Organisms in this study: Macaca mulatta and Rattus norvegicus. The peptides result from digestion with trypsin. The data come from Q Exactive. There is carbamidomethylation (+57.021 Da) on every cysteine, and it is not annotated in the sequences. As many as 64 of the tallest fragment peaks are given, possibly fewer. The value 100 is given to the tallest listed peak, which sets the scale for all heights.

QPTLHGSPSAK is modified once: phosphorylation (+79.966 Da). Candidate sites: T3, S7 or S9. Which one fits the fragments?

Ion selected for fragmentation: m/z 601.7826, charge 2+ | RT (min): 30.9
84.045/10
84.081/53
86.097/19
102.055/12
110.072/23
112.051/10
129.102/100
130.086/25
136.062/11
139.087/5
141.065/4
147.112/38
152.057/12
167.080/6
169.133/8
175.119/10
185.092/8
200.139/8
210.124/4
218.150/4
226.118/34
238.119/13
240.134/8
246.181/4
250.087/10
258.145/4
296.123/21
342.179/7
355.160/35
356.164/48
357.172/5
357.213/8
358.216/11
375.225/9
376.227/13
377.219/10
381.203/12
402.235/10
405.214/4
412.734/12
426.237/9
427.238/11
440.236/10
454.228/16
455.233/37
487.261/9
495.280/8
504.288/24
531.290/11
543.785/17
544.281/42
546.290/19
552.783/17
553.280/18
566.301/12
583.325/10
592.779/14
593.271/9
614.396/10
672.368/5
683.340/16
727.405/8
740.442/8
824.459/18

A modification at T3 accounts for y(7)++ at 342.179, y(6)+ at 546.290 and y(7)+ at 683.340, whereas one at S7 does not. On the basis of y(4)+ at 402.235, y(6)+ at 546.290 and y(7)+ at 683.340, the site that fits is T3, not S9. The position is T3, as in QPT[+79.9663]LHGSPSAK.

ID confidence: 99%
Annotation:
m/z 147.112: y(1)+ +K
m/z 218.150: y(2)+ +A
m/z 402.235: y(4)+ +PS
m/z 546.290: y(6)+ +GS
m/z 683.340: y(7)+ +H
m/z 342.179: y(7)++
m/z 226.118: b(2)+ +QP
m/z 129.102: y(1)-H2O+
m/z 130.086: y(1)-NH3+
m/z 200.139: y(2)-H2O+
m/z 440.236: y(9)-H3PO4++
m/z 592.779: parent-H2O++
m/z 593.271: parent-NH3++
m/z 84.045: immonium Q-NH3
m/z 84.081: immonium K-NH3
m/z 86.097: immonium L/I
m/z 110.072: immonium H